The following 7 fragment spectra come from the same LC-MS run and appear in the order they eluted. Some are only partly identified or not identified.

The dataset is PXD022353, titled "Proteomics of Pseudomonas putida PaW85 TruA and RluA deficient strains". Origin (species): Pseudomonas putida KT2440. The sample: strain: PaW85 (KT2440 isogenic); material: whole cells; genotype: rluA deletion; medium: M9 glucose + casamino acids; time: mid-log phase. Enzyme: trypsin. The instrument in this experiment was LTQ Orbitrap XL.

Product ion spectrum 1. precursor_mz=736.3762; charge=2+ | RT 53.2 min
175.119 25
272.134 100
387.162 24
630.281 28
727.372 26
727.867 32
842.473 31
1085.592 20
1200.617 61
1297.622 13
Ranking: {"RN[Deamidated]DKDGIPATVER": 0.85}
Chemical formula: C60H102N20O23
Precursor neutral mass: 1470.738 Da
Order taken from the database: R1-N2, K4-D5, G6-E12
Interpreted peaks: 272.134 b2 | 1200.617 y11 | 727.867 prec-NH3^2 | 842.473 y8 | 630.281 b5 | 727.372 prec-H2O^2 | 175.119 y1 | 387.162 b3 | 1085.592 y10 | 1297.622 b12

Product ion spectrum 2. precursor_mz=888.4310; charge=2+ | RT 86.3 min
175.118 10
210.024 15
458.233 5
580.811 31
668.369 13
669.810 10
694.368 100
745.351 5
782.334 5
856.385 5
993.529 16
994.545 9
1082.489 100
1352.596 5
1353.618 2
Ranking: {"LTAHDDEPVEPLPGER at M+1": 0.90}
Chemical formula: C76H119N21O28
Precursor neutral mass: 1774.847 Da (M+1 peak)
Order taken from the database: L1-A3, H4-E7, P8-E10, P11-L12, P13-E15
Interpreted peaks: 993.529 y9 | 668.369 y6 | 175.118 y1 | 782.334 b7 | 745.351 y13^2 | 458.233 y4

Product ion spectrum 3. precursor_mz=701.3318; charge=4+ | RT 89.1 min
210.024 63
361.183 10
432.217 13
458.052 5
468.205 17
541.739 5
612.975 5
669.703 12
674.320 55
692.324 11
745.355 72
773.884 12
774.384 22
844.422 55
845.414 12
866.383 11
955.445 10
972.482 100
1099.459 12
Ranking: {"EAVHTMNTSQVSSEQTVQVANQAGER at M+1": 0.55}
Precursor neutral mass: 2801.298 Da (M+1 peak)
Interpreted peaks: 972.482 y9 | 745.355 y7 | 674.320 y6 | 844.422 y8 | 432.217 y4 | 866.383 b8-H2O | 361.183 y3

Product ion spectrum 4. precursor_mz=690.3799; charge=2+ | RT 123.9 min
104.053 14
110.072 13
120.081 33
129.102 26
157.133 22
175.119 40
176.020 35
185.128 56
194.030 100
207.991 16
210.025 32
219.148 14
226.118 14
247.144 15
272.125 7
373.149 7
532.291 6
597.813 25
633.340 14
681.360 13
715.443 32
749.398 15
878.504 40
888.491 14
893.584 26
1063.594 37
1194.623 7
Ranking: {"IAMGQYGLELKR at M+1": 0.99}
Chemical formula: C61H103N17O17S
Precursor neutral mass: 1378.745 Da (M+1 peak)
Order taken from the database: G4-Q5, G7-K11
Interpreted peaks: 185.128 b2 | 878.504 y7 | 175.119 y1 | 1063.594 y9 | 715.443 y6 | 597.813 y10^2 | 157.133 a2 | 104.053 immonium M | 633.340 y11^2 | 681.360 prec-NH3^2 | 1194.623 y10 | 532.291 y9^2

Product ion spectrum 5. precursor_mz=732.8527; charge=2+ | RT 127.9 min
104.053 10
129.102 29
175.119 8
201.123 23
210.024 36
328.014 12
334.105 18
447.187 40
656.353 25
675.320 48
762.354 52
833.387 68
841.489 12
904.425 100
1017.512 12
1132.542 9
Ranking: {"LSMDIAASPMQGSR at M+1": 0.99}
Chemical formula: C59H102N18O21S2
Precursor neutral mass: 1463.691 Da (M+1 peak)
Order taken from the database: L1-S2, P9-S13
Interpreted peaks: 904.425 y9 | 833.387 y8 | 762.354 y7 | 675.320 y6 | 447.187 b4 | 201.123 b2 | 334.105 SMD internal | 1017.512 y10 | 104.053 immonium M | 1132.542 y11 | 175.119 y1

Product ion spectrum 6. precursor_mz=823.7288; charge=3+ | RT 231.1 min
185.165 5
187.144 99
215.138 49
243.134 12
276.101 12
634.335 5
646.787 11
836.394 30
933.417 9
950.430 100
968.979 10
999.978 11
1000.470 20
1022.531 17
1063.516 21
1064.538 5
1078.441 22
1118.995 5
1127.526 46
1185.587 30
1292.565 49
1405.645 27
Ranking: {"TISDDVRDAFGDLINSDQMTVR at M+1": 0.90}
Chemical formula: C102H166N30O39S
Precursor neutral mass: 2468.165 Da (M+1 peak)
Order taken from the database: T1-I2, S3-D5, V6-D12, S16-D17, Q18-R22
Interpreted peaks: 950.430 y8 | 187.144 a2 | 215.138 b2 | 1292.565 b12 | 1127.526 y20^2 | 836.394 y7 | 1405.645 b13 | 1063.516 y9 | 646.787 b12^2 | 968.979 y17^2 | 933.417 y8-NH3 | 634.335 y5 | 1118.995 y20-NH3^2

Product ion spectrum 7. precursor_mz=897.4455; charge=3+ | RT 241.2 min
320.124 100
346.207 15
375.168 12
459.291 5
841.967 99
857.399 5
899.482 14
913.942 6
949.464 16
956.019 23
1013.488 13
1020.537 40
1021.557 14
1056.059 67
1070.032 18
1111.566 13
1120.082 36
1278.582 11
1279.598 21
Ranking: {"FGDMQAELDPQRLEQEMVLLAQK at M+1": 0.90}
Chemical formula: C116H189N31O38S2
Precursor neutral mass: 2689.315 Da (M+1 peak)
Order taken from the database: F1-D3, P10-L19, A21-K23
Interpreted peaks: 320.124 b3 | 841.967 y14^2 | 1056.059 y18^2 | 1020.537 y17^2 | 1120.082 y19^2 | 956.019 y16^2 | 346.207 y3 | 899.482 y15^2 | 1111.566 y19-NH3^2 | 459.291 y4